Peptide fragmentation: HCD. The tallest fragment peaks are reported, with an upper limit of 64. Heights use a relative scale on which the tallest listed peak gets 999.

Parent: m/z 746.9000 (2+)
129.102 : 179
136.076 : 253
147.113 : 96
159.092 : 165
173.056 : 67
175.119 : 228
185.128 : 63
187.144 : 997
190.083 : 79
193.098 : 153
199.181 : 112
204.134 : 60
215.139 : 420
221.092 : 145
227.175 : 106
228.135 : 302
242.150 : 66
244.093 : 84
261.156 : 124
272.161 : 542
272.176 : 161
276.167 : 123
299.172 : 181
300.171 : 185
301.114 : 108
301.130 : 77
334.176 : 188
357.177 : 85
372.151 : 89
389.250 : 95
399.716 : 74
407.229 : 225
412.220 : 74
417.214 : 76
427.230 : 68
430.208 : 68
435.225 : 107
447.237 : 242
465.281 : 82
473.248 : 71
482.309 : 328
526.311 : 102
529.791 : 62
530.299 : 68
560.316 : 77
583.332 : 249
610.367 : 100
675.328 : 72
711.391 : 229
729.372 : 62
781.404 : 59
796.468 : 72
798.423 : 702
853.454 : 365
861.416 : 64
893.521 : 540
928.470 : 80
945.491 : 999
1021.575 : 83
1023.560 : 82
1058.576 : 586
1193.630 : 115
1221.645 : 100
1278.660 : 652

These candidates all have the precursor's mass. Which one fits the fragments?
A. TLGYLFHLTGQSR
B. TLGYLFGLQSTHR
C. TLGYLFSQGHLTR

C - TLGYLFSQGHLTR. Matched b and y ions by option: 13 for A, 12 for B and 17 for C.

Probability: 0.99
Peaks accounted for: 136.076 (immonium Y) | 175.119 (y1) | 187.144 (a2) | 193.098 (int. GY-CO) | 215.139 (b2) | 221.092 (int. GY) | 272.161 (b3) | 276.167 (y2) | 334.176 (int. LGY) | 389.250 (y3) | 399.716 (y7++) | 407.229 (a4) | 417.214 (b4-H2O) | 435.225 (b4) | 473.248 (y8++) | 526.311 (y4) | 529.791 (y9++) | 530.299 (b5-H2O) | 583.332 (y5) | 711.391 (y6) | 798.423 (y7) | 928.470 (y8-NH3) | 945.491 (y8) | 1058.576 (y9) | 1221.645 (y10) | 1278.660 (y11)